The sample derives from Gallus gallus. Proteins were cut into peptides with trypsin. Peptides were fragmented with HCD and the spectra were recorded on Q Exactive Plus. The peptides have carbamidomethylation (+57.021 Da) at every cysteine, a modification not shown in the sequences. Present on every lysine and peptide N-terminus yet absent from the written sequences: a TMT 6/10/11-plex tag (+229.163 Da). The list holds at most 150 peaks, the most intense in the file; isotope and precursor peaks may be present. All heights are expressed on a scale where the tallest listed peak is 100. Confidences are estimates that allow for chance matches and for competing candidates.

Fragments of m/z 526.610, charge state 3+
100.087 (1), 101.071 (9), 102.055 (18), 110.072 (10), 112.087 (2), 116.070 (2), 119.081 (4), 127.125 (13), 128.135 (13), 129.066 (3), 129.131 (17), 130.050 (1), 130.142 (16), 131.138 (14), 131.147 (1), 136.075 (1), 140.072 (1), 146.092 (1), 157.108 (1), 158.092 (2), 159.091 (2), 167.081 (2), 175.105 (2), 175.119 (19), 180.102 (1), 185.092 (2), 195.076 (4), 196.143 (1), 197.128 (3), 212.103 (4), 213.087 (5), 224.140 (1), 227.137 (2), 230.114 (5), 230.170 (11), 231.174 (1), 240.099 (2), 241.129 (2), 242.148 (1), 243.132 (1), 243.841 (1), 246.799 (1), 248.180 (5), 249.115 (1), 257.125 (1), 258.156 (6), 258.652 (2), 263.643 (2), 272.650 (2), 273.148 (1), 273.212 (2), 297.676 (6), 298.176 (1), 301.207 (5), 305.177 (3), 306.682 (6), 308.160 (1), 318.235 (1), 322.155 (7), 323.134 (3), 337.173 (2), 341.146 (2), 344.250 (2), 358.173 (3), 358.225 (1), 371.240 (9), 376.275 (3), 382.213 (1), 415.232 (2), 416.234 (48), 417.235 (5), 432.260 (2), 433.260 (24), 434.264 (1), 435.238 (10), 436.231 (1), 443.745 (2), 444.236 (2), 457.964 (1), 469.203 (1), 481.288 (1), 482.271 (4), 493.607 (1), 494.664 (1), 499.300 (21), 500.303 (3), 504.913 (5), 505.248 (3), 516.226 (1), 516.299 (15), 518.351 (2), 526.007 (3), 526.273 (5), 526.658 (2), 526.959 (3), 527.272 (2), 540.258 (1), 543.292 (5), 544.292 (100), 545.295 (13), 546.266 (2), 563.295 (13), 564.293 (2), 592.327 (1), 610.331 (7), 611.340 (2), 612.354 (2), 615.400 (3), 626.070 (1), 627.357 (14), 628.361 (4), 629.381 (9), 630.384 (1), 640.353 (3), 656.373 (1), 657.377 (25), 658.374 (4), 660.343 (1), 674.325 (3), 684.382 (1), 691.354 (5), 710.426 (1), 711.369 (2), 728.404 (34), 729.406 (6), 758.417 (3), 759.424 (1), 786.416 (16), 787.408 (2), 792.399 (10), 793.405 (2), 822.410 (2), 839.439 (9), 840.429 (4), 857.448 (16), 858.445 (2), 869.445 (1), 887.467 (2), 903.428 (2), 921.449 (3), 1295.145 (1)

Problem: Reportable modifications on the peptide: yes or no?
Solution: Yes, the peptide has oxidation on M10.

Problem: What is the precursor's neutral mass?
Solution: That works out to 1576.808 Da: (m/z − 1.00728) × 3.

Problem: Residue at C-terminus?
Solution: R (arginine).

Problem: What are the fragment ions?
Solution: 175.119 y1, 322.155 y2, 435.238 y3, 563.295 y4, 691.354 y5, 792.399 y6, 921.449 y7, 301.207 b1, 416.234 b2, 544.292 b3, 657.377 b4, 786.416 b5, 887.467 b6, 157.108 y1-H2O, 158.092 y1-NH3, 258.156 y2-CH4SO, 371.240 y3-CH4SO, 499.300 y4-CH4SO, 546.266 y4-NH3, 627.357 y5-CH4SO, 674.325 y5-NH3, 728.404 y6-CH4SO, 857.448 y7-CH4SO, 903.428 y7-H2O, 640.353 b4-NH3, 273.212 a1, 516.299 a3, 629.381 a4, 212.103 internal-TQ-H2O, 230.114 internal-TQ, 242.148 internal-QI, 243.132 internal-IE, 257.125 internal-QQ, 358.173 internal-TQQ, 101.071 imm Q, 102.055 imm E, 112.087 imm R-NH3, 230.170 tag ion, 127.125 tag reporter, 128.135 tag reporter, 129.131 tag reporter, 130.142 tag reporter, 131.138 tag reporter, 131.147 tag reporter, 231.174 tag ion 13C, 417.235 b2 13C, 500.303 y4-CH4SO 13C, 545.295 b3 13C, 628.361 y5-CH4SO 13C, 630.384 a4 13C, 729.406 y6-CH4SO 13C, 793.405 y6 13C, 858.445 y7-CH4SO 13C

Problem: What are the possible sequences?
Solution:
1. ADQIETQQLM(ox)R (confidence 99%)

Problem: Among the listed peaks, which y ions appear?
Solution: y1, y2, y3, y4, y5, y6 and y7.

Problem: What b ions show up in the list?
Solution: b1, b2, b3, b4, b5 and b6.

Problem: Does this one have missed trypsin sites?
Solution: None present.